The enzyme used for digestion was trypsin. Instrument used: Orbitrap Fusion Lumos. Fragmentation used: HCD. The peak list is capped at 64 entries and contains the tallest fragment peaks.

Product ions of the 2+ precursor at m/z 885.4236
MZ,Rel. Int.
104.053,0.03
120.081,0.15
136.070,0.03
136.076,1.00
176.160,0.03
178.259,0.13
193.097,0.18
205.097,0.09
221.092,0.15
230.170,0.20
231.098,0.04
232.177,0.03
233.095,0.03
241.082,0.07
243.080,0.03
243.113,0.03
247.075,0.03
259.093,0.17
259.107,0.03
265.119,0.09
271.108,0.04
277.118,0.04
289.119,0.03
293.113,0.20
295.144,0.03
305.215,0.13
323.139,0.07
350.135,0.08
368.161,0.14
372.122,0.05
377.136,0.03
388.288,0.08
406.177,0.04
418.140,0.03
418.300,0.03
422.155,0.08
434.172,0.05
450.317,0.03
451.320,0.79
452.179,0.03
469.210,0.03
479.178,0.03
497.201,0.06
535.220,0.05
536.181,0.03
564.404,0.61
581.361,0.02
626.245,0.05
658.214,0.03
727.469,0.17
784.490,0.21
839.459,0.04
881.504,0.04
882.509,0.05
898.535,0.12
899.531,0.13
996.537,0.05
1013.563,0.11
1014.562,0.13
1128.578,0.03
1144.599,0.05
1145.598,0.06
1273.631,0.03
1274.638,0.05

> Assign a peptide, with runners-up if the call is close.
FGYEEMDNGYLK[+304.2071]
Confidence in the match: 0.99

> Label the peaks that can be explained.
- imm Y, 136.076
- y1, 451.320
- y2, 564.404
- y4, 784.490
- int. YE, 293.113
- int. GY-CO, 193.097
- y3, 727.469
- int. EE, 259.093
- imm F, 120.081
- int. GY, 221.092
- b3, 368.161
- tag ion, 305.215
- y6 iso1, 1014.562
- y5 iso1, 899.531
- y5, 898.535
- y6, 1013.563
- b2, 205.097
- int. YE-CO, 265.119
- int. GYE, 350.135
- int. YEE, 422.155
- int. EE-H2O, 241.082
- y7 iso1, 1145.598
- b4, 497.201
- y7, 1144.599
- b5, 626.245
- y6-NH3, 996.537
- y5-NH3 iso1, 882.509
- y5-NH3, 881.504
- int. EE-CO, 231.098
- int. MDNG, 418.140
- int. GYEE, 479.178
- a4, 469.210
- y8, 1273.631
- imm M, 104.053
- int. MD, 247.075

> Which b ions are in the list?
b2, b3, b4 and b5.

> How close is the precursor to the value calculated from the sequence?
The calculated m/z is 885.4224, so the error is +1.3 ppm.

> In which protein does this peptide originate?
Peroxisomal acyl-coenzyme A oxidase 1 (Acox1, Q9R0H0), residues 230 to 241; it is shared, with other genes numbering 2.

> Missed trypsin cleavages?
None.